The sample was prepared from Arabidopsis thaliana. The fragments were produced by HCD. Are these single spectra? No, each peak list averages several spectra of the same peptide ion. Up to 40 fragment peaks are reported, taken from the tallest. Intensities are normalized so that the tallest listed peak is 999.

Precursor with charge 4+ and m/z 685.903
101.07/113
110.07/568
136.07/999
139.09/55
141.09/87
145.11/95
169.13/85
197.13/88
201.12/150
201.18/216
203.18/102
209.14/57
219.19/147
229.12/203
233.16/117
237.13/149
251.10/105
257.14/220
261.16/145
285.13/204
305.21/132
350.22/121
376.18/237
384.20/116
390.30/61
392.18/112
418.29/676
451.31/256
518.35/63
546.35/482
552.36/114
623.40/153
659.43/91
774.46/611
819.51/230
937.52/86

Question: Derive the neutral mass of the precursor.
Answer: Subtract 1.00728 from the m/z and multiply the result by 4: 2739.583 Da.

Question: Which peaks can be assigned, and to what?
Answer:
ion	m/z
y1 +K[iTRAQ8plex]	451.31
y2 +T	552.36
y3 +A	623.40
y5 +PV	819.51
b1 +[iTRAQ8plex]-L	418.29
b2 +Q	546.35
b3 +L	659.43
b4 +D	774.46
b5 +Y	937.52
a1	390.30
a2	518.35
internal PV-CO	169.13
internal PV	197.13
internal LD-CO	201.12
internal VH-CO	209.14
internal LD	229.12
internal LF-CO	233.16
internal VH	237.13
internal HF-CO	257.14
internal LF	261.16
internal HF	285.13
internal LVH	350.22
internal DLF	376.18
internal VHF	384.20
internal LDY	392.18
imm Q	101.07
imm H	110.07
imm Y	136.07
intact tag	305.21

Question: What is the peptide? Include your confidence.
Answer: [iTRAQ8plex]-LQLDYLDLFLVHFPVATK[iTRAQ8plex]
Confidence: very strong

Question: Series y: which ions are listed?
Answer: y1, y2, y3 and y5.

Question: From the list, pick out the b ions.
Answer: b1, b2, b3, b4 and b5.

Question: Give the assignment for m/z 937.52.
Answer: m/z 937.52 is assigned as b5, that is, the first 5 residues (LQLDY), charge 1+.